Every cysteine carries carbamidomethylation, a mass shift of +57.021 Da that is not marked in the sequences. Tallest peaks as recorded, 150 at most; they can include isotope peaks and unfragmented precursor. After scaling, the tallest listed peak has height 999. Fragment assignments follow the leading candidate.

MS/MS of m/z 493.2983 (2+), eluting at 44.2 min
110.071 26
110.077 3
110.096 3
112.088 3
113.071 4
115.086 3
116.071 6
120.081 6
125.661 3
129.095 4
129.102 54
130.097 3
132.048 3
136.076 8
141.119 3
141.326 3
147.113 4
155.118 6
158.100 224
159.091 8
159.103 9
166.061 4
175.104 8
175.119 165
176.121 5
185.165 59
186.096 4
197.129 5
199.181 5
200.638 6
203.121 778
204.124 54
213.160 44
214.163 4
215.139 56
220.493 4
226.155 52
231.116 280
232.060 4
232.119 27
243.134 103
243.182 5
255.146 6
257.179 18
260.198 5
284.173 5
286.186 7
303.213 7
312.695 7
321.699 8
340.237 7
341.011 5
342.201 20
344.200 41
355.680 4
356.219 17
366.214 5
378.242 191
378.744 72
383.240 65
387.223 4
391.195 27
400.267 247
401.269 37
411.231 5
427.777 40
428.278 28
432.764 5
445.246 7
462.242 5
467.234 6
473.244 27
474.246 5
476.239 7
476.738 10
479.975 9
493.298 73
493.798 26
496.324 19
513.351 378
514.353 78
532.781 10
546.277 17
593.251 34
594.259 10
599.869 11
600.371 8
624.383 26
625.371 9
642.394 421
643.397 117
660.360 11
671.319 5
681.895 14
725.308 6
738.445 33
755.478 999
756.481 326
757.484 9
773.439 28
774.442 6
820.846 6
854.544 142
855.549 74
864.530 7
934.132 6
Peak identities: 175.119 (y1), 303.213 (y2), 400.267 (y3), 513.351 (y4), 257.179 (y4(2+)), 642.394 (y5), 321.699 (y5(2+)), 755.478 (y6), 378.242 (y6(2+)), 854.544 (y7), 427.777 (y7(2+)), 231.116 (b2), 344.200 (b3), 473.244 (b4), 286.186 (y2-NH3), 383.240 (y3-NH3), 496.324 (y4-NH3), 624.383 (y5-H2O), 625.371 (y5-NH3), 312.695 (y5-H2O(2+)), 738.445 (y6-NH3), 203.121 (a2), 445.246 (a4), 493.298 (p(2+)), 185.165 (internal VL-CO), 213.160 (internal VL), 215.139 (internal LE-CO), 226.155 (internal PK), 243.134 (internal LE), 342.201 (internal VLE), 356.219 (internal LEL), 112.088 (immonium R-NH3), 176.121 (y1 iso1), 204.124 (a2 iso1), 214.163 (internal VL iso1), 232.119 (b2 iso1), 378.744 (y6(2+) iso1), 401.269 (y3 iso1), 428.278 (y7(2+) iso1), 474.246 (b4 iso1), 493.798 (p(2+) iso1), 514.353 (y4 iso1), 643.397 (y5 iso1), 756.481 (y6 iso1), 757.484 (y6 iso2), 855.549 (y7 iso1)
Best match: MVLELPKR (99%)
Modified residues: none
Elemental formula: C44H80N12O11S
Precursor mass error: +3.1 ppm
Intensity explained: 88%
Protein: Nuclear pore complex protein Nup88 (NUP88, Q99567)
Neutral mass: 984.582 Da

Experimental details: Organism of origin: Homo sapiens. Fragmentation: HCD.